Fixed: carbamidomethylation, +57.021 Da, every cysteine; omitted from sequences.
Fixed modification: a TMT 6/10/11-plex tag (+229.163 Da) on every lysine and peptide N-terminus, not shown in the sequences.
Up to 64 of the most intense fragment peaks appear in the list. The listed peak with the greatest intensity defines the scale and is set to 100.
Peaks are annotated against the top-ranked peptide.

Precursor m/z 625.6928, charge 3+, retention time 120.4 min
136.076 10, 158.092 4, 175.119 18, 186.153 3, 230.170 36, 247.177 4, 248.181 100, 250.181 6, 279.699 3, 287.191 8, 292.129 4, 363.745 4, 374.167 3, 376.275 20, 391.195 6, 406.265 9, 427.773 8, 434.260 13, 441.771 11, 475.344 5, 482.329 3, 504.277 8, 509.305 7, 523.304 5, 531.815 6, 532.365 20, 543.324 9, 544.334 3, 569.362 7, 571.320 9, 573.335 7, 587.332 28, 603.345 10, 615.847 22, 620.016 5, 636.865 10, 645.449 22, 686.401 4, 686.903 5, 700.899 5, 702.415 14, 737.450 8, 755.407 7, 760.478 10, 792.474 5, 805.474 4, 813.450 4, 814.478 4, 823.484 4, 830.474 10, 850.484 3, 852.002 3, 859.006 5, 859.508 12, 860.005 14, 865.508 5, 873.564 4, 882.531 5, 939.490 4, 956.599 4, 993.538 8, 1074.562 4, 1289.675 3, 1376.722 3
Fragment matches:
y1 +R: 175.119
y3 +SE: 391.195
y4 +L: 504.277
y5 +V: 603.345
y6 +V: 702.415
y7 +Q: 830.474
y8 +Y: 993.538
y11 +PAQ: 1289.675
y12 +S: 1376.722
b2^2 +LR: 250.181
b6: 882.531
b6^2: 441.771
b7^2 +Y: 523.304
b8^2 +Q: 587.332
b9^2 +V: 636.865
b10^2 +V: 686.401
y1-17: 158.092
y3-17: 374.167
y7-17: 813.450
b2-17: 482.329
b3-17: 569.362
b5-17: 737.450
b6-17: 865.508
prec-17^3: 620.016
imm(Y): 136.076
whole tag: 230.170
b10^2 iso1: 686.903
Hits:
* LRSPAQYQVVLSER (99%)
Formula: C80[13C]4H140N23[15N]O24
Monoisotopic mass: 1874.0577 Da
Precursor error: -0.6 ppm
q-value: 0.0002
From protein: Nicotinate phosphoribosyltransferase (NAPRT, Q6XQN6)
Location: 511-524
Neutral mass: 1874.057 Da

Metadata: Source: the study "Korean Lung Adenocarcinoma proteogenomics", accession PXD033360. The sample was taken from Homo sapiens. Recorded for this sample: material: lung tissue; clinical group: never-smoker lung adenocarcinoma without EGFR or ALK alteration; extract: tryptic peptides, high-pH reversed-phase fraction, global proteome; fraction: 3. enzyme=trypsin. The mass spectrometer used was Q Exactive, with HCD as the fragmentation method.